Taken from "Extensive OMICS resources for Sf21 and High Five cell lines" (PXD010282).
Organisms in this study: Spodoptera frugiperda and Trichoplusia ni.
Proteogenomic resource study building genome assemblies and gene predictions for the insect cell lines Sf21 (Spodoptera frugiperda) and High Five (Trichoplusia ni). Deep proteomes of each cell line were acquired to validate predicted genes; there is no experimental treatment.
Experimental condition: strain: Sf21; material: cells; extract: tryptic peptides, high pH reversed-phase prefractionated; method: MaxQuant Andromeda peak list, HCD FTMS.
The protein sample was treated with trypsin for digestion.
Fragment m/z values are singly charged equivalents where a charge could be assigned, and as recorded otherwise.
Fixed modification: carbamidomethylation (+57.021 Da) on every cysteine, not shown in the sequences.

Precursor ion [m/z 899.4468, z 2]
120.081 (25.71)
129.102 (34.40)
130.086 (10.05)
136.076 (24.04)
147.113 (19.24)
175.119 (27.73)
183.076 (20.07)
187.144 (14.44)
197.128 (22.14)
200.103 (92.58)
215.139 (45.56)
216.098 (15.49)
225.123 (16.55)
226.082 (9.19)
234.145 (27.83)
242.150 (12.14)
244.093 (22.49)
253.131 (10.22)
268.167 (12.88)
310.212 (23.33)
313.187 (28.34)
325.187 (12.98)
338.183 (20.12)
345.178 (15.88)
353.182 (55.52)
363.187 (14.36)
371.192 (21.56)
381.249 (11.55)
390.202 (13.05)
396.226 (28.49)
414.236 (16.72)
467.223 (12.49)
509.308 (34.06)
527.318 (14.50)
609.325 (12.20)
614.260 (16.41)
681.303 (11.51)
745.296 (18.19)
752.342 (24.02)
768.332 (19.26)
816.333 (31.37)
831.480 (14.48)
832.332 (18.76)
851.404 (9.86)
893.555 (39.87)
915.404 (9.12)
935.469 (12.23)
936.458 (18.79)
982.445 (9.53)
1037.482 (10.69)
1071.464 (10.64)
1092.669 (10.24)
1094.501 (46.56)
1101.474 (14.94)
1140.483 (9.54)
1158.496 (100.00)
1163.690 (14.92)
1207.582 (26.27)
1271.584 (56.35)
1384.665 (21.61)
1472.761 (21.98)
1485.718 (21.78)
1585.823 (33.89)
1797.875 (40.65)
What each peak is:
imm(F): 120.08
y1-H2O: 129.10
y1-NH3: 130.09
y1: 147.11
b2-NH3: 183.08
b2: 200.10
y2: 234.15
b3: 313.19
y3-H2O: 345.18
y3: 363.19
b4-H2O: 396.23
b4: 414.24
b5-H2O: 509.31
b5: 527.32
y5: 609.33
y9-CH4SO: 1037.48
y10-CH4SO: 1094.50
y9: 1101.47
y10-H2O: 1140.48
y10: 1158.50
y11-CH4SO: 1207.58
y11: 1271.58
y12: 1384.67
y13: 1485.72
Putative IDs:
  AQLTLLGTEM[+15.9949]DFVESK: 0.99
Monoisotopic mass: 1796.8866 Da
Explained intensity: 47%
Bond coverage: 10 of 15
Stretches of unproven order: A1-Q2, T8-D11, F12-V13